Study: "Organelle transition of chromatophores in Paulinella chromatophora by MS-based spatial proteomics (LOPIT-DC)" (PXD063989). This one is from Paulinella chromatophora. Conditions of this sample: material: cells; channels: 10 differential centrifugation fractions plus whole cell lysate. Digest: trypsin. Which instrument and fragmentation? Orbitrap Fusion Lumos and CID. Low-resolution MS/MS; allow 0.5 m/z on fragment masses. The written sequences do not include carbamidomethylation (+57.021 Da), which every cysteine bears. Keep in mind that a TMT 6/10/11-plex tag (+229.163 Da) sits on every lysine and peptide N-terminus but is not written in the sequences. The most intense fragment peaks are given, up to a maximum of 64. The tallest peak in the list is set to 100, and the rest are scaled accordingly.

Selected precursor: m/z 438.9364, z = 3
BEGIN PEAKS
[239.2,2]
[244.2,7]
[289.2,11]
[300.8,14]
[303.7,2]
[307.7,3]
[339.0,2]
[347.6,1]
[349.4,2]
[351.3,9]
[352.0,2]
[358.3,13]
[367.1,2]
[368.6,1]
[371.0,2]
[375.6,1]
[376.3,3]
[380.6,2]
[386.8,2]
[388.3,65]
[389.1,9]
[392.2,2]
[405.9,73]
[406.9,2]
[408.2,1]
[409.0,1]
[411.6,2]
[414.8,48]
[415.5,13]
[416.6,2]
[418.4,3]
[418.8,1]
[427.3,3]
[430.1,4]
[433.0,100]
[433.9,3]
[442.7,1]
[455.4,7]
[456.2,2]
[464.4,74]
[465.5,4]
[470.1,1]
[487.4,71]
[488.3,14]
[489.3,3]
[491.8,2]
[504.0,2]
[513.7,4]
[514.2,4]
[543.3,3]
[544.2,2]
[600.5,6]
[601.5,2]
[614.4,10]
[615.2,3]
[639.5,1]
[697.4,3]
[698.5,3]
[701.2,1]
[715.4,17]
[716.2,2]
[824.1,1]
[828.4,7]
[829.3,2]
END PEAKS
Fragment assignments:
- 289.2: y2 +NR
- 388.3: y3 +V
- 487.4: y4 +V
- 244.2: y4 2+
- 600.5: y5 +L
- 300.8: y5 2+
- 351.3: y6 2+ +T
- 430.1: b2 +EA
- 543.3: b3 +L
- 614.4: b4 +A
- 715.4: b5 +T
- 358.3: b5 2+
- 828.4: b6 +L
- 414.8: b6 2+
- 464.4: b7 2+ +V
- 697.4: b5-H2O
- 405.9: b6-H2O 2+
- 455.4: b7-H2O 2+
- 433.0: parent-H2O 3+
- 389.1: y3 iso1
- 488.3: y4 iso1
- 601.5: y5 iso1
- 615.2: b4 iso1
- 716.2: b5 iso1
- 829.3: b6 iso1
Ranking:
  EALATLVVNR (99%)
PTMs: only the fixed ones; Formula: C55[13C]4H104N15[15N]O17; Calculated mass: 1313.7870 Da; Intensity explained: 86%; Cleavages seen: 7 of 9; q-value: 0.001; Measured neutral mass: 1313.787 Da; Order not fixed by the main ion series: E1-A2, N9-R10